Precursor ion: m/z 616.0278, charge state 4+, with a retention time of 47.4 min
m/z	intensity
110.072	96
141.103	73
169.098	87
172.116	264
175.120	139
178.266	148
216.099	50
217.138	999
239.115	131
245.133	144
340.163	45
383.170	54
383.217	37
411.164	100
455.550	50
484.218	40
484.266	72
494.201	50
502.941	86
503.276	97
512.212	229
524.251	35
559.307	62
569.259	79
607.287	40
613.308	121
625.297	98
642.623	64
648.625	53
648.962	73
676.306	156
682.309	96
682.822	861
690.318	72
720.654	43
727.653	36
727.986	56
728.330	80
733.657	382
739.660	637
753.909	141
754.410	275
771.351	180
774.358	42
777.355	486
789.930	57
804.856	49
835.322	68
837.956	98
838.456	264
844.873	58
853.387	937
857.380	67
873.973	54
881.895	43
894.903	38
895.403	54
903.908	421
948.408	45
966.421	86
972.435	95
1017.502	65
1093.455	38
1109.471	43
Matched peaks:
immonium H	110.072
y1	175.120
a2	217.138
internal-TH	239.115
b2	245.133
internal-THT	340.163
y3	383.217
internal-GDTH	411.164
y11 3+	455.550
y4	484.266
y14 3+	569.259
y5	613.308
y16 3+	648.625
y16 3+ 13C	648.962
y17 3+	682.309
y11 2+	682.822
y18 3+	720.654
y6	728.330
y19 3+	739.660
y20 3+	777.355
y13 2+	804.856
y14-NH3 2+	844.873
b8	853.387
y7	857.380
y15-H2O 2+	894.903
y15-NH3 2+	895.403
y15 2+	903.908
y16 2+	972.435
y9	1109.471
Proposed peptide: MLGDTHTPEDVRHDEDETAHR
Estimated probability: 99%
Calculated monoisotopic mass: 2460.0724 Da; Precursor mass error: +3.9 ppm; Share of listed intensity explained: 63%; Bonds covered: 16 of 20; Organism: Rhizobium etli; Residues the ladder does not order: E9-D10, V11-R12, H13-D14, A19-H20

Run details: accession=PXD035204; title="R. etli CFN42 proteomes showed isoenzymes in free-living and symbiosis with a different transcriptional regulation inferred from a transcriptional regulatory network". The sample was taken from Rhizobium etli CFN 42. Conditions of this sample: strain: CFN42; material: bacteroids from root nodules; setting: symbiosis with Phaseolus vulgaris; time: 18 days post-inoculation. The enzyme used for digestion was trypsin. The mass spectrometer used was LTQ, with HCD as the fragmentation method.